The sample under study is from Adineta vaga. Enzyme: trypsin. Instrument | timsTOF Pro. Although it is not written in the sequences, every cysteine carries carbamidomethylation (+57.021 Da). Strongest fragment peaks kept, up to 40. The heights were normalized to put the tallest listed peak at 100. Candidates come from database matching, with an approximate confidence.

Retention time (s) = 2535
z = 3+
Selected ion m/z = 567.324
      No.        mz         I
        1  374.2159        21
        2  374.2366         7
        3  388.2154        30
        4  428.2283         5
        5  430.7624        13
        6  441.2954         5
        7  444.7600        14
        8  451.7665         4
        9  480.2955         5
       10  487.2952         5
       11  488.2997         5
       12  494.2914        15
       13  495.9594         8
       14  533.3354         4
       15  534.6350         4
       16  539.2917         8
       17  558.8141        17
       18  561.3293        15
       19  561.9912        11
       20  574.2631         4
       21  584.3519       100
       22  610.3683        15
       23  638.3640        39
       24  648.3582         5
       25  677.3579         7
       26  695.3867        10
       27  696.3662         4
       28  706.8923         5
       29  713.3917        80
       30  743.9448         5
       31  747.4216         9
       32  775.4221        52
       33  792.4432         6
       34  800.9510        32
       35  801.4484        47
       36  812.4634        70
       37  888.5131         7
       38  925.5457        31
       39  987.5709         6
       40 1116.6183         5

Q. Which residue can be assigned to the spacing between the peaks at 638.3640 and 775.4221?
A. The two peaks differ by 137.0581; this matches histidine (H), residue mass 137.0589.

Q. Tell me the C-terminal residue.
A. That is arginine (R).

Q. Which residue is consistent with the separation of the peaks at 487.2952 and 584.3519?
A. The interval measures 97.0567 and matches proline (P), residue mass 97.0528.

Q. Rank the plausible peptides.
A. {"VN[Deamidated]GRPLHLVEPQALR": "95%"}

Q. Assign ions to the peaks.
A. 487.2952 y4+; 584.3519 y5+; 713.3917 y6+; 812.4634 y7+; 925.5457 y8+; 495.9594 y13+++; 800.9510 y14++; 428.2283 b4+; 638.3640 b6+; 775.4221 b7+; 388.2154 b7++; 888.5131 b8+; 444.7600 b8++; 987.5709 b9+; 494.2914 b9++; 1116.6183 b10+; 558.8141 b10++; 706.8923 b13++; 695.3867 y6-H2O+; 696.3662 y6-NH3+; 792.4432 y14-NH3++; 610.3683 a6+; 561.3293 parent-H2O+++; 801.4484 y14++ isotope